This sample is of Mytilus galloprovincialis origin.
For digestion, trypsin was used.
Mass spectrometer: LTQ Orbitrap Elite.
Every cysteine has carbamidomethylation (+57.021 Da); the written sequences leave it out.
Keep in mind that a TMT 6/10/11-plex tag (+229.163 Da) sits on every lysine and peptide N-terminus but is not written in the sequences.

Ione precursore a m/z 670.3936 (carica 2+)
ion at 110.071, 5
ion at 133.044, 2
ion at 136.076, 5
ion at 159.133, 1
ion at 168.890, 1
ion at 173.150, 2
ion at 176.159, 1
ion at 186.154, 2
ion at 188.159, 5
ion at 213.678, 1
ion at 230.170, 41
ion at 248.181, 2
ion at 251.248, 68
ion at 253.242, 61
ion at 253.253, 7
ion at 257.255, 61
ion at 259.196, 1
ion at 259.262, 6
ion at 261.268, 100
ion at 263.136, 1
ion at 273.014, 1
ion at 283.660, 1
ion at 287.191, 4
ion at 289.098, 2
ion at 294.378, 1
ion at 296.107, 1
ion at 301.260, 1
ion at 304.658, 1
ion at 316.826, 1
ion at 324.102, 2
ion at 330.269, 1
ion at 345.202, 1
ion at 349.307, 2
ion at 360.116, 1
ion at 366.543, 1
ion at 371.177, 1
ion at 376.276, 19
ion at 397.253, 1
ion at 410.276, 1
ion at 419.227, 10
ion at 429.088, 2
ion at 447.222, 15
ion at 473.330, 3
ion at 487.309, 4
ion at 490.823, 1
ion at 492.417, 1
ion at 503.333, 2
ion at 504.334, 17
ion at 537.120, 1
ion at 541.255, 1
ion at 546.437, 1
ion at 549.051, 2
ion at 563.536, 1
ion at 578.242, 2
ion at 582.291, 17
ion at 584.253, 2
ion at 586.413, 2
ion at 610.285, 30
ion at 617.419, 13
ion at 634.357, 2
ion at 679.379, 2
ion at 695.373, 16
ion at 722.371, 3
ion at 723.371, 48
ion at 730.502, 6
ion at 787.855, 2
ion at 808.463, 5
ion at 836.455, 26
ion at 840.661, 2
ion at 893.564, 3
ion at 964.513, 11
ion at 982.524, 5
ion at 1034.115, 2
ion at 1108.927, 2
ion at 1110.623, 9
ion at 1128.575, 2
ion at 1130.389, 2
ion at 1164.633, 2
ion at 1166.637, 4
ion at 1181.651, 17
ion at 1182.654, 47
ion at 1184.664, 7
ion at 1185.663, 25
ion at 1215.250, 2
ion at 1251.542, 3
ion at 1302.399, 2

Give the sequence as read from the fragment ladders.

The 2+ precursor ion, m/z 670.3936, has neutral mass 1338.773 Da.

y series, C-terminal residue first, counted from water plus a proton (19.018):
y1 376.276: +357.258 = K(+229.16)
y2 504.334: +128.058 = Q
y3 617.419: +113.085 = L/I
y4 730.502: +113.083 = L/I
y5 893.564: +163.062 = Y
Step from the last y ion to MH+: 446.22 = maybe C(+57.02) + G, after taking off the terminal +229.16; order not shown

The b ions, taken from the N-terminus, build up from a proton (1.007):
b1 287.191: +286.184 = G with the terminal +229.16
b2 447.222: +160.031 = C(+57.02)
b3 610.285: +163.063 = Y
b4 723.371: +113.086 = L/I
b5 836.455: +113.084 = L/I
b6 964.513: +128.058 = Q
The gap from the last b ion to the whole peptide (MH+, less water) is 357.26, which corresponds to K(+229.16)

The matched peptide reads GCYLIQK and has a calculated mass of 1338.774 Da. These steps cannot tell L from I.

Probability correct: 0.99
Labelled peaks: y1+ (376.276), y2+ (504.334), y3+ (617.419), y4+ (730.502), y5+ (893.564), b1+ (287.191), b2+ (447.222), b3+ (610.285), b4+ (723.371), b5+ (836.455), b6+ (964.513), y2-NH3+ (487.309), a1+ (259.196), a2+ (419.227), a3+ (582.291), a4+ (695.373), a5+ (808.463), immonium C(cam) (133.044), immonium Y (136.076), tag ion (230.170)